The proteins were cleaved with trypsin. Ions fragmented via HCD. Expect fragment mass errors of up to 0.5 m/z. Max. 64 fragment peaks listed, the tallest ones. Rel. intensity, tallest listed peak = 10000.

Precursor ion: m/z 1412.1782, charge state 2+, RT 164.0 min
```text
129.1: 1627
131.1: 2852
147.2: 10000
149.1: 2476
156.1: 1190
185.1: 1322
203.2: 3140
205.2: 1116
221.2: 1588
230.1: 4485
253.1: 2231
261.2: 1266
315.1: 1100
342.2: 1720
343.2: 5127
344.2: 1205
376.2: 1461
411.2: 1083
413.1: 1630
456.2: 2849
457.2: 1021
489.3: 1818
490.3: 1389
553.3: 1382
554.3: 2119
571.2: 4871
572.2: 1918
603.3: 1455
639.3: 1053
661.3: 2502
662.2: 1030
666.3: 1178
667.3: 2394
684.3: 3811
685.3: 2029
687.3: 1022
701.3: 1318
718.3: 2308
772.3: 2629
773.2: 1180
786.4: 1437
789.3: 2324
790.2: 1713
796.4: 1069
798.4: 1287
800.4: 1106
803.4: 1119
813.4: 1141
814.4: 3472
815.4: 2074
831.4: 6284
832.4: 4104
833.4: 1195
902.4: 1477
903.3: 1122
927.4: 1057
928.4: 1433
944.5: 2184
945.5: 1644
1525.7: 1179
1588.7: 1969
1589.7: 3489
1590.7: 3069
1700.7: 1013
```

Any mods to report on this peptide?
Yes, it has oxidation on M20 and carbamidomethylation on C21.

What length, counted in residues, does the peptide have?
Length: 23 residues.

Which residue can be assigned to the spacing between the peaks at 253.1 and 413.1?
Spacing 160.0 -> cysteine (C) with carbamidomethylation, residue mass 160.0.

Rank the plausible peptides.
1) DNIIDLFLYQPQYLNAIQTM[Oxidation]C[Carbamidomethyl]PH | high

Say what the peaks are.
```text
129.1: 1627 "?"
131.1: 2852 "?"
147.2: 10000 "?"
149.1: 2476 "?"
156.1: 1190 "y1"
185.1: 1322 "?"
203.2: 3140 "?"
205.2: 1116 "?"
221.2: 1588 "?"
230.1: 4485 "b2"
253.1: 2231 "y2"
261.2: 1266 "?"
315.1: 1100 "a3"
342.2: 1720 "?"
343.2: 5127 "b3"
344.2: 1205 "?"
376.2: 1461 "?"
411.2: 1083 "?"
413.1: 1630 "y3"
456.2: 2849 "b4"
457.2: 1021 "b4 iso1"
489.3: 1818 "?"
490.3: 1389 "?"
553.3: 1382 "b5-H2O"
554.3: 2119 "b5-NH3"
571.2: 4871 "b5"
572.2: 1918 "b5 iso1"
603.3: 1455 "?"
639.3: 1053 "?"
661.3: 2502 "y5"
662.2: 1030 "y5 iso1"
666.3: 1178 "b6-H2O"
667.3: 2394 "b6-NH3"
684.3: 3811 "b6"
685.3: 2029 "b6 iso1"
687.3: 1022 "?"
701.3: 1318 "?"
718.3: 2308 "?"
772.3: 2629 "y6-NH3"
773.2: 1180 "y6-NH3 iso1"
786.4: 1437 "?"
789.3: 2324 "y6"
790.2: 1713 "?"
796.4: 1069 "?"
798.4: 1287 "?"
800.4: 1106 "?"
803.4: 1119 "a7"
813.4: 1141 "b7-H2O"
814.4: 3472 "b7-NH3"
815.4: 2074 "b7-NH3 iso1"
831.4: 6284 "b7"
832.4: 4104 "b7 iso1"
833.4: 1195 "?"
902.4: 1477 "y7"
903.3: 1122 "?"
927.4: 1057 "b8-NH3"
928.4: 1433 "?"
944.5: 2184 "b8"
945.5: 1644 "b8 iso1"
1525.7: 1179 "?"
1588.7: 1969 "y13"
1589.7: 3489 "?"
1590.7: 3069 "?"
1700.7: 1013 "?"
```

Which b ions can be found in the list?
b2, b3, b4, b5, b6, b7 and b8.